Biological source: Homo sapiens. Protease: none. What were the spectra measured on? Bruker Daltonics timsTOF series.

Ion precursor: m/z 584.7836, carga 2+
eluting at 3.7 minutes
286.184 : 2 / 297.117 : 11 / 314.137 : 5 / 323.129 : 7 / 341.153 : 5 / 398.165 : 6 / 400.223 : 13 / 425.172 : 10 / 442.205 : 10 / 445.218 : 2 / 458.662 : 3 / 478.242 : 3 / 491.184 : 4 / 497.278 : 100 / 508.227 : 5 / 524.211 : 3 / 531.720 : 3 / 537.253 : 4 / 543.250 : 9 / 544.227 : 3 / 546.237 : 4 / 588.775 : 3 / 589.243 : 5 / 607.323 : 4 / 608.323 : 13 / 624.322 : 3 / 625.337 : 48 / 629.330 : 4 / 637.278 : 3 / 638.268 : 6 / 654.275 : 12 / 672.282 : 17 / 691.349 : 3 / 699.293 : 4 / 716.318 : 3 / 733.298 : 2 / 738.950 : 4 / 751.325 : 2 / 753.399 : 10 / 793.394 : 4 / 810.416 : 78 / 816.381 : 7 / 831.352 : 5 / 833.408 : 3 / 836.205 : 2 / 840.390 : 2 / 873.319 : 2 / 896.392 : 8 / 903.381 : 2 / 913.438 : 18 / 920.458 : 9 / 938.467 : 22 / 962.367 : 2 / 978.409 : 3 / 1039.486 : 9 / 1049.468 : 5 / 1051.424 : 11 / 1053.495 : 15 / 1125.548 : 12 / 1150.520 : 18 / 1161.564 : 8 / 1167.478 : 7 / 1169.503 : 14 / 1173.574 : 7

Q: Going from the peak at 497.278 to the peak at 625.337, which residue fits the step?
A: They sit 128.059 apart, and that matches glutamine (Q) (residue mass 128.059).

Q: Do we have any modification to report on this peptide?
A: Nope.

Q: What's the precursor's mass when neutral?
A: The neutral mass is 1167.553 Da, from (m/z − 1.00728) × 2.

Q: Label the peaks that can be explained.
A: int(QGQ) = 314.137; b3-H2O = 341.153; b4-H2O = 398.165; y3 = 400.223; int(QGQQ) = 442.205; y4 = 497.278; b5 = 544.227; y5-NH3 = 608.323; y5 = 625.337; b6-H2O = 654.275; b6 = 672.282; b7-H2O = 751.325; y6 = 753.399; y7-NH3 = 793.394; y7 = 810.416; y8 = 938.467; y9 = 1039.486

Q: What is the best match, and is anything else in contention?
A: ETQGQQPPQR (confidence 99%)

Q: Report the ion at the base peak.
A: The ion y4 accounts for m/z 497.278: the last 4 residues (PPQR), charge 1+.

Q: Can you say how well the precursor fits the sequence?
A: Expected m/z 584.7889; deviation -9.1 ppm.

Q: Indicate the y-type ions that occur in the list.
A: y3, y4, y5, y6, y7, y8 and y9.

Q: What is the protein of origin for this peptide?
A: Y-box-binding protein 1 (YBX1, P67809), residues 270 to 279.